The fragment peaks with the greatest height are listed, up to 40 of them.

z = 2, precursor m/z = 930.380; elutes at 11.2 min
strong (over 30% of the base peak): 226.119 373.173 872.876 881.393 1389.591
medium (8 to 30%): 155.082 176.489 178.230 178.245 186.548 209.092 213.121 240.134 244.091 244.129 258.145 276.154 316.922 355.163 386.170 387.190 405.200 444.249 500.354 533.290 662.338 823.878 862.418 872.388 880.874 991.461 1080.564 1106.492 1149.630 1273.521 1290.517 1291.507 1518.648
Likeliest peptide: DKEVS[+79.9663]DDEAEEKEEK (prob. 0.99)
PTMs: phosphorylation on S5
Calculated monoisotopic mass: 1858.7357 Da
Backbone bonds with an ion: 10 of 14
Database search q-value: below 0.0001
From protein: Heat shock protein HSP 90-alpha (Hsp90aa1, P07901)
Protein positions: 227-241
Protein's organism: Mus musculus
Precursor neutral mass: 1858.745 Da
Stretches of unproven order: V4-D6, A9-E10, E14-K15
What each peak is: 881.393 [precursor-H3PO4++], 373.173 [b3], 1389.591 [y12-H3PO4], 872.876 [y14++], 226.119 [b2-H2O], 258.145 [y2-H2O], 244.129 [b2], 387.190 [y3-H2O], 662.338 [y5], 1518.648 [y13-H3PO4], 823.878 [y14-H3PO4++], 533.290 [y4], 1106.492 [y9], 991.461 [y8], 862.418 [y7], 276.154 [y2], 405.200 [y3], 355.163 [b3-H2O]

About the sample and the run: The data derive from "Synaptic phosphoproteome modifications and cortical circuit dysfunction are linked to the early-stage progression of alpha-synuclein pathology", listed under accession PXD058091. Sample from Mus musculus. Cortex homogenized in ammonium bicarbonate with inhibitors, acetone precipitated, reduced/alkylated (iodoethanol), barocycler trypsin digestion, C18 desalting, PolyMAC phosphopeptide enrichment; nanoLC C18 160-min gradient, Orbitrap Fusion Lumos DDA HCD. Experimental condition: strain: C57; material: sensorimotor cortex homogenate; treatment: monomeric alpha-synuclein (control); time: 3 months post-injection; extract: phosphopeptide enrichment (PolyMAC). The peptides come from proteins digested with trypsin. Acquisition details: instrument Orbitrap Fusion Lumos, fragmentation HCD.